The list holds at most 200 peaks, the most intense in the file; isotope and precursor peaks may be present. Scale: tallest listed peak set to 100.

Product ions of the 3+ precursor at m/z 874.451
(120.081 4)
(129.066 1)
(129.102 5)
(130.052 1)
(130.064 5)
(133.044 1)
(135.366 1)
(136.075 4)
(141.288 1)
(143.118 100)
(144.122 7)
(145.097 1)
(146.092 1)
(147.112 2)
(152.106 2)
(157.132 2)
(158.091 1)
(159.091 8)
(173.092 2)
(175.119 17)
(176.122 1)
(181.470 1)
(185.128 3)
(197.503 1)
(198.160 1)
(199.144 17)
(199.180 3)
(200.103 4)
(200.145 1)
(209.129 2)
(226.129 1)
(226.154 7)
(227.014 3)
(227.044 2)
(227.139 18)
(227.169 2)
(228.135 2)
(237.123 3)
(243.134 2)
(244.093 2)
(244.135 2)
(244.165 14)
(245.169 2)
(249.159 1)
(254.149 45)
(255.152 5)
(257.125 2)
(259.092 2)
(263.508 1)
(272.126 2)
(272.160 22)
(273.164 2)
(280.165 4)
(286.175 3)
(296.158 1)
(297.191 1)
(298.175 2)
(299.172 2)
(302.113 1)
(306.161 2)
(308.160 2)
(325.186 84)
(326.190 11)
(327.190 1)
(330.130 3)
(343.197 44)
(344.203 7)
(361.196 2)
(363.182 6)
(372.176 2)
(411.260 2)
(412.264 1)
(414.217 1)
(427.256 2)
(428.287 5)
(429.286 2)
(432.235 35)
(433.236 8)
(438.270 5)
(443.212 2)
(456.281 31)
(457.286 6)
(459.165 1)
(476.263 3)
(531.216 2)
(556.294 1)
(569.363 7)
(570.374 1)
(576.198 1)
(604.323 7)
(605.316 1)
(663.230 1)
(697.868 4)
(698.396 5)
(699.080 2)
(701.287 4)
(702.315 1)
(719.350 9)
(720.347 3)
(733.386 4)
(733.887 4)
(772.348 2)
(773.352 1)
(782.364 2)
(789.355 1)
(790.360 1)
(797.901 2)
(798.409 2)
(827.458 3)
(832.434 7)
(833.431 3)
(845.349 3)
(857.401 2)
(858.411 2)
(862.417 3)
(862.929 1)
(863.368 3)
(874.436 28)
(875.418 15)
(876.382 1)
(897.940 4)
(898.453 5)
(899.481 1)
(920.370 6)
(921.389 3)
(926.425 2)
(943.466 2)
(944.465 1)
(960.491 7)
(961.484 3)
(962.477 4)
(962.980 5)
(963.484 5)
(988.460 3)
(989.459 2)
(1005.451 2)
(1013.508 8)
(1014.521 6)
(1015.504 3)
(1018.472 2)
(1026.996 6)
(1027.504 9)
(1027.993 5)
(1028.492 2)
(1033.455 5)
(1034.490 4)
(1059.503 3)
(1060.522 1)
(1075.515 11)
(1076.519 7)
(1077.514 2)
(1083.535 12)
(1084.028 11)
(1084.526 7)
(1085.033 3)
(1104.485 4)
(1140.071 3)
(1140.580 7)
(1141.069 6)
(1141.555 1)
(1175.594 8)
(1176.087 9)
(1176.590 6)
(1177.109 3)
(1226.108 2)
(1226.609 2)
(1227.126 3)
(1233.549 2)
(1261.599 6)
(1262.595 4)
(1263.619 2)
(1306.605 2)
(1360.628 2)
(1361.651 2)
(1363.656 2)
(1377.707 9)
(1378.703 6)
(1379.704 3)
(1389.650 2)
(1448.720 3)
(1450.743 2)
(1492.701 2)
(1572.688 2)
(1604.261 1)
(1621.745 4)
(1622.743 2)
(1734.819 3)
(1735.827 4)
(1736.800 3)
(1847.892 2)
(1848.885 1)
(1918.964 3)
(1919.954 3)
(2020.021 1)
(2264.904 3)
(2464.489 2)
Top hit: [+57.0215]-LTAIIEEAEEAPGARPQLQDAWR (90%)
Modifications: carbamidomethylation on the N-terminus | Cleavages seen: 15 of 22 | Residues whose order the peaks leave open: P12-R15, P16-D20
Interpreted peaks: 175.12 [y1], 361.20 [y2], 432.24 [y3], 1013.51 [y8], 697.87 [y12^2], 733.39 [y13^2], 797.90 [y14^2], 862.42 [y15^2], 897.94 [y16^2], 962.48 [y17^2], 1027.00 [y18^2], 1083.54 [y19^2], 1140.07 [y20^2], 1175.59 [y21^2], 1226.11 [y22^2], 272.16 [b2], 343.20 [b3], 456.28 [b4], 569.36 [b5], 698.40 [b6], 827.46 [b7], 158.09 [y1-17], 898.45 [y7-18], 1377.71 [y12-17], 1448.72 [y13-17], 1018.47 [y18-17^2], 254.15 [b2-18], 325.19 [b3-18], 438.27 [b4-18], 1363.66 [b13-18], 143.12 [a1], 244.17 [a2], 428.29 [a4], 129.07 [internal GA], 145.10 [internal TA-28], 157.13 [internal AI-28], 173.09 [internal TA], 185.13 [internal AI], 243.13 [internal IE], 244.09 [internal QD], 259.09 [internal EE], 286.18 [internal TAI], 330.13 [internal EEA], 372.18 [internal IEE], 427.26 [internal AIIE], 443.21 [internal IEEA], 159.09 [Imm-W], 144.12 [a1 isotope], 176.12 [y1 isotope], 245.17 [a2 isotope], 255.15 [b2-18 isotope], 273.16 [b2 isotope], 326.19 [b3-18 isotope], 327.19 [b3-18 2nd isotope], 344.20 [b3 isotope], 433.24 [y3 isotope], 457.29 [b4 isotope], 733.89 [y13^2 isotope], 798.41 [y14^2 isotope], 962.98 [y17^2 isotope], 963.48 [y17^2 2nd isotope], 1027.50 [y18^2 isotope], 1084.03 [y19^2 isotope], 1084.53 [y19^2 2nd isotope], 1085.03 [y19^2 3rd isotope], 1140.58 [y20^2 isotope], 1176.09 [y21^2 isotope], 1176.59 [y21^2 2nd isotope], 1226.61 [y22^2 isotope], 1378.70 [y12-17 isotope], 1379.70 [y12-17 2nd isotope]

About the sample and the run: Sample species: Homo sapiens. Sample conditions: strain: HepG2-NTCP-K7; material: cell extract; time: 5 min; extract: streptavidin bead pull-down, urea elution. The protein sample was treated with trypsin for digestion. Precursors were fragmented using HCD; instrument: Orbitrap Exploris 480.